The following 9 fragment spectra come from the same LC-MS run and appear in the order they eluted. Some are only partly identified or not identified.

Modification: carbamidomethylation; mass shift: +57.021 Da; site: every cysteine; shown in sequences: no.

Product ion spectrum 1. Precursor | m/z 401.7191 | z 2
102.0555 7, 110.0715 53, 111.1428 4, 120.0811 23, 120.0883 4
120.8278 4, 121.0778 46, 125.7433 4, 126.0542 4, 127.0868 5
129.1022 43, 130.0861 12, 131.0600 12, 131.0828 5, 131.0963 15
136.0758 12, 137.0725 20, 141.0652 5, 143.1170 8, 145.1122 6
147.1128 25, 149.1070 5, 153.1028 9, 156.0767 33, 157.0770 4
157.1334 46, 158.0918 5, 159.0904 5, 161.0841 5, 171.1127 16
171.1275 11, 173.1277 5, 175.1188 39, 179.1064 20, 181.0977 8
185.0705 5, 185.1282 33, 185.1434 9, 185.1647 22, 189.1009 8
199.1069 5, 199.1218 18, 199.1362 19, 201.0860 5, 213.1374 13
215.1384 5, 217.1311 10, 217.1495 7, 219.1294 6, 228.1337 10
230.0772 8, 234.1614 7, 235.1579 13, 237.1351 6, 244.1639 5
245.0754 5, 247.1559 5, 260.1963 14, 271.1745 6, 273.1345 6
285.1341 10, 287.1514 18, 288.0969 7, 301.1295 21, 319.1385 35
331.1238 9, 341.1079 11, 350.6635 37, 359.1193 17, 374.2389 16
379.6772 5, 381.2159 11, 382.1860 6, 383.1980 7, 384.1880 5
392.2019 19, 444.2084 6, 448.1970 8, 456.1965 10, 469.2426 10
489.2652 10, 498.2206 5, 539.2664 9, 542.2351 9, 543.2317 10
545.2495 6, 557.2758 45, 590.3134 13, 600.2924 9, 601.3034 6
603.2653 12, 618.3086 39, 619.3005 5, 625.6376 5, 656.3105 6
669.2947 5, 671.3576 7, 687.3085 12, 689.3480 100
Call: IAEDNLK
Probability correct: 0.99
Alternatives: none close
Peaks accounted for:
m/z 102.0555: E immonium
m/z 129.1022: y1-H2O
m/z 130.0861: y1-NH3
m/z 147.1128: y1
m/z 157.1334: a2
m/z 185.1282: b2
m/z 260.1963: y2
m/z 341.1079: EDN-H2O internal
m/z 359.1193: EDN internal
m/z 374.2389: y3
m/z 489.2652: y4
m/z 600.2924: y5-H2O
m/z 618.3086: y5
m/z 689.3480: y6

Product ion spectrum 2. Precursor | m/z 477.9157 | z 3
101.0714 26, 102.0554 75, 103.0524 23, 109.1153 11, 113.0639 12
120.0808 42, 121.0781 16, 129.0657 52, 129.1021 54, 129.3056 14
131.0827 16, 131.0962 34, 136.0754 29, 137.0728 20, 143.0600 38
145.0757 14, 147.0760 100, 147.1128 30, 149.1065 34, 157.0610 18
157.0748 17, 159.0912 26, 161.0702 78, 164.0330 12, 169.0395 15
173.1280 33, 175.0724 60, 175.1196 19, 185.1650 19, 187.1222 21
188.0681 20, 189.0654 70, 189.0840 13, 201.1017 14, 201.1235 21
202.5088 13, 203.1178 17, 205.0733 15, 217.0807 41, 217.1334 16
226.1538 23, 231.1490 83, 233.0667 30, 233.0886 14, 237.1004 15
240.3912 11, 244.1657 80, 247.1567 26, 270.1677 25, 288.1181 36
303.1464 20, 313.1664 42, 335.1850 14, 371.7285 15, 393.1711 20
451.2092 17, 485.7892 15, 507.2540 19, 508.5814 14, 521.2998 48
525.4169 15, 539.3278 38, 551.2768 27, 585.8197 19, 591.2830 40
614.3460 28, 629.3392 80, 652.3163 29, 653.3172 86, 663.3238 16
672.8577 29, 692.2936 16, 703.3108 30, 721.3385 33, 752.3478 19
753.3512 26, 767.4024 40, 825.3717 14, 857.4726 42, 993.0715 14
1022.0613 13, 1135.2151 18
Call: SSSEAIDKEIQPK
Probability correct: 0.99
Alternatives: none close
Peaks accounted for:
m/z 101.0714: Q immonium
m/z 102.0554: E immonium
m/z 129.1021: y1-H2O
m/z 147.0760: a2
m/z 147.1128: y1
m/z 157.0610: b2-H2O
m/z 175.0724: b2
m/z 226.1538: y2-H2O
m/z 244.1657: y2
m/z 288.1181: SEA internal
m/z 371.7285: y6(2+)
m/z 485.7892: y8(2+)
m/z 521.2998: y9(2+)
m/z 585.8197: y10(2+)
m/z 614.3460: y5
m/z 629.3392: y11(2+)
m/z 672.8577: y12(2+)
m/z 857.4726: y7

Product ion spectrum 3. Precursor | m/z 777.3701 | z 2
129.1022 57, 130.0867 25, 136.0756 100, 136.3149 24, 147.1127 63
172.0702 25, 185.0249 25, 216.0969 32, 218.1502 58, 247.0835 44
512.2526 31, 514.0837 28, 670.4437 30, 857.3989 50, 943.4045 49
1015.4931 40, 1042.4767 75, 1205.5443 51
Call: (ac)-ATEAREENVYMAK
Probability correct: 0.90
Alternatives: none close
Peaks accounted for:
m/z 129.1022: y1-H2O
m/z 130.0867: y1-NH3
m/z 136.0756: Y immonium
m/z 147.1127: y1
m/z 218.1502: y2
m/z 512.2526: y4
m/z 943.4045: b8
m/z 1042.4767: b9
m/z 1205.5443: b10

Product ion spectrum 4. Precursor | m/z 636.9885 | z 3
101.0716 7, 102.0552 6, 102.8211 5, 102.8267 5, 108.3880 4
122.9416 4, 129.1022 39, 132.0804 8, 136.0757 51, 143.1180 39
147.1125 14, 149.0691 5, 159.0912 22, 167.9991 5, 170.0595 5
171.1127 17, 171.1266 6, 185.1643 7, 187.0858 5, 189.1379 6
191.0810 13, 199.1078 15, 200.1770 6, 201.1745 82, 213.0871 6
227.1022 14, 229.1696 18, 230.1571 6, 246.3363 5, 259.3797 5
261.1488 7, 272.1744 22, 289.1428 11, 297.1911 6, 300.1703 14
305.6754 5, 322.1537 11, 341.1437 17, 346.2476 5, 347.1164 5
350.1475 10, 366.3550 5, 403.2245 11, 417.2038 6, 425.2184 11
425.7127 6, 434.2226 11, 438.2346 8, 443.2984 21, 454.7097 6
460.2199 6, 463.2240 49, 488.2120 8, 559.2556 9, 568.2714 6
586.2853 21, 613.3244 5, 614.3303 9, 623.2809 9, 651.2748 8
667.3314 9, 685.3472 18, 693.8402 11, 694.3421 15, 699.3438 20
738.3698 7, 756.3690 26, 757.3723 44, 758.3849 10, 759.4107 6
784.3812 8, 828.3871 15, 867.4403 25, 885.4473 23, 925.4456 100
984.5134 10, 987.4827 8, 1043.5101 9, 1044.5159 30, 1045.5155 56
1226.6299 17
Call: WIKPDGSTVPENFYQK
Probability correct: 0.90
Alternatives: none close
Peaks accounted for:
m/z 101.0716: Q immonium
m/z 102.0552: E immonium
m/z 129.1022: y1-H2O
m/z 136.0757: Y immonium
m/z 147.1125: y1
m/z 159.0912: W immonium
m/z 272.1744: a2
m/z 300.1703: b2
m/z 341.1437: PEN internal
m/z 434.2226: b8-H2O(2+)
m/z 438.2346: y3
m/z 454.7097: y7-NH3(2+)
m/z 463.2240: y7(2+)
m/z 488.2120: PENF internal
m/z 568.2714: y4-NH3
m/z 651.2748: PENFY internal
m/z 699.3438: y5
m/z 828.3871: y6
m/z 867.4403: b8-H2O
m/z 885.4473: b8
m/z 925.4456: y7
m/z 984.5134: b9

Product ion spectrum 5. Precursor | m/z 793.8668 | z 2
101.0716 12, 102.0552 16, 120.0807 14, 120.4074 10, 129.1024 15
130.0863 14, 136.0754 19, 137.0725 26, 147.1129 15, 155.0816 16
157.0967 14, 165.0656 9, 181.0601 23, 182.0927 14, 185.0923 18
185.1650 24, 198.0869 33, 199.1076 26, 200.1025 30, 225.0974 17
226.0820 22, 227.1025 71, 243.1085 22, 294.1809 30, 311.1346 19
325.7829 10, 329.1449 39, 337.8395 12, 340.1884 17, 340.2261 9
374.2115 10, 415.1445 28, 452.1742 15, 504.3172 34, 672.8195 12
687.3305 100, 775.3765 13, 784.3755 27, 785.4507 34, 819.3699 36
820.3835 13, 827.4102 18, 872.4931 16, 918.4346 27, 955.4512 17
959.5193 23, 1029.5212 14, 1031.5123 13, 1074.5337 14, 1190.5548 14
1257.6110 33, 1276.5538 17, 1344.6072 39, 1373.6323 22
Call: QNPEYQCYPIFK
Probability correct: 0.90
Alternatives: none close
Peaks accounted for:
m/z 101.0716: a1
m/z 102.0552: E immonium
m/z 120.0807: F immonium
m/z 129.1024: y1-H2O
m/z 130.0863: y1-NH3
m/z 136.0754: Y immonium
m/z 147.1129: y1
m/z 225.0974: b2-H2O
m/z 226.0820: b2-NH3
m/z 243.1085: b2
m/z 294.1809: y2
m/z 452.1742: b4-NH3
m/z 504.3172: y4
m/z 672.8195: y10(2+)
m/z 827.4102: y6

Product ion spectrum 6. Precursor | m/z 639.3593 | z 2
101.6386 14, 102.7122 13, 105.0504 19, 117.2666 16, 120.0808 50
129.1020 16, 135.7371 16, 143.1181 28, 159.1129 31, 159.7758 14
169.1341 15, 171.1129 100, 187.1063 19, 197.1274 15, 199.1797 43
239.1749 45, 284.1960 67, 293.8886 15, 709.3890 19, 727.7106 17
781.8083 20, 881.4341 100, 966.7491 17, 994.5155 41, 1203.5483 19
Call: VALIGDAAGYVTK
Probability correct: 0.90
Alternatives: none close
Peaks accounted for:
m/z 129.1020: y1-H2O
m/z 143.1181: a2
m/z 171.1129: b2
m/z 284.1960: b3
m/z 709.3890: y7
m/z 881.4341: y9
m/z 994.5155: y10

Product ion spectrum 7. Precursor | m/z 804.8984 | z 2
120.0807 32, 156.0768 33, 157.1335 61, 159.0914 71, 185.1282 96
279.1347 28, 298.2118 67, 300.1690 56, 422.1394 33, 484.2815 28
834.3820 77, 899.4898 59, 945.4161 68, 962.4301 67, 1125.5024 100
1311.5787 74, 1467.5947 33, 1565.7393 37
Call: ALLWYQGESDAVEK
Probability correct: 0.90
Alternatives: none close
Peaks accounted for:
m/z 157.1335: a2
m/z 159.0914: W immonium
m/z 185.1282: b2
m/z 298.2118: b3
m/z 300.1690: LW internal
m/z 834.3820: y8
m/z 945.4161: y9-NH3
m/z 1125.5024: y10
m/z 1311.5787: y11

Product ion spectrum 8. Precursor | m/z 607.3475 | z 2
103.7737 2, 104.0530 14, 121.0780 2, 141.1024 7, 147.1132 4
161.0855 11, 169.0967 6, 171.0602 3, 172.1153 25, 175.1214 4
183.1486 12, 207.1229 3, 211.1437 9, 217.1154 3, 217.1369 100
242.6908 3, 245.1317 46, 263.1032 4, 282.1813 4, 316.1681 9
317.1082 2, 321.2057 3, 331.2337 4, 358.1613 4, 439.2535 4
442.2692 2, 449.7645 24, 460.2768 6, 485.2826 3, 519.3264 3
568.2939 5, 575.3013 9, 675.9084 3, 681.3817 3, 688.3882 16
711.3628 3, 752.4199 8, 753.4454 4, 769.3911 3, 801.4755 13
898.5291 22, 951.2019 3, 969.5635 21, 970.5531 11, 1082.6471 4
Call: MIAPLIDELAK
Probability correct: 0.50
Alternatives: MIAPLIDEIAK (prob. 0.50)
Leucine and isoleucine cannot be told apart here.
Peaks accounted for (best match):
m/z 104.0530: M immonium
m/z 141.1024: AP-CO internal
m/z 147.1132: y1
m/z 169.0967: AP internal
m/z 183.1486: PL-CO internal
m/z 211.1437: PL internal
m/z 217.1369: a2
m/z 245.1317: b2
m/z 282.1813: IAP internal
m/z 316.1681: b3
m/z 331.2337: y3
m/z 358.1613: IDE internal
m/z 439.2535: PLID internal
m/z 442.2692: y4-H2O
m/z 449.7645: y8(2+)
m/z 460.2768: y4
m/z 485.2826: y9(2+)
m/z 568.2939: PLIDE internal
m/z 575.3013: y5
m/z 681.3817: PLIDEL internal
m/z 688.3882: y6
m/z 801.4755: y7
m/z 898.5291: y8
m/z 969.5635: y9
m/z 1082.6471: y10

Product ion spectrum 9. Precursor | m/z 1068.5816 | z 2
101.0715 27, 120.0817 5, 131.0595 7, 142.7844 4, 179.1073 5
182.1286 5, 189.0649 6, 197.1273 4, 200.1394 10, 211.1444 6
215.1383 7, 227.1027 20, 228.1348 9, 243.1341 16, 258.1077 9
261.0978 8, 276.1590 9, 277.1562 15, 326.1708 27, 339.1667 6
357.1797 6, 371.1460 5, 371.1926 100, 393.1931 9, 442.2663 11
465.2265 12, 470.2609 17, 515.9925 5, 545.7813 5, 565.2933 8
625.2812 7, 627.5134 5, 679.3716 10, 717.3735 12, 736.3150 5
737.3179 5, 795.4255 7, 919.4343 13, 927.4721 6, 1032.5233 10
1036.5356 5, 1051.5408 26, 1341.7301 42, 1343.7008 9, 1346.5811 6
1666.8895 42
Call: IEQVPEVPLVLSDGAEAIEK
Probability correct: 0.90
Alternatives: none close
Peaks accounted for:
m/z 101.0715: Q immonium
m/z 197.1273: VP internal
m/z 200.1394: QV-CO internal
m/z 211.1444: PL internal
m/z 215.1383: a2
m/z 227.1027: PE internal
m/z 228.1348: QV internal
m/z 243.1341: b2
m/z 258.1077: EQ internal
m/z 276.1590: y2
m/z 326.1708: VPE internal
m/z 339.1667: EQV-H2O internal
m/z 357.1797: EQV internal
m/z 371.1926: b3
m/z 442.2663: y4-H2O
m/z 470.2609: b4
m/z 717.3735: y7
m/z 795.4255: b7
m/z 919.4343: y9
m/z 1032.5233: y10
m/z 1341.7301: y13
m/z 1666.8895: y16

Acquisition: Sample organism: Physcomitrium patens. Conditions of this sample: material: protonema; treatment: high light; time: 1 h; mixed genotypes: wild type background (plastid roGFP2 sensor line) and gr1 knockout. Digestion: trypsin. Mass spectrometer: Q Exactive. Fragmentation method: HCD.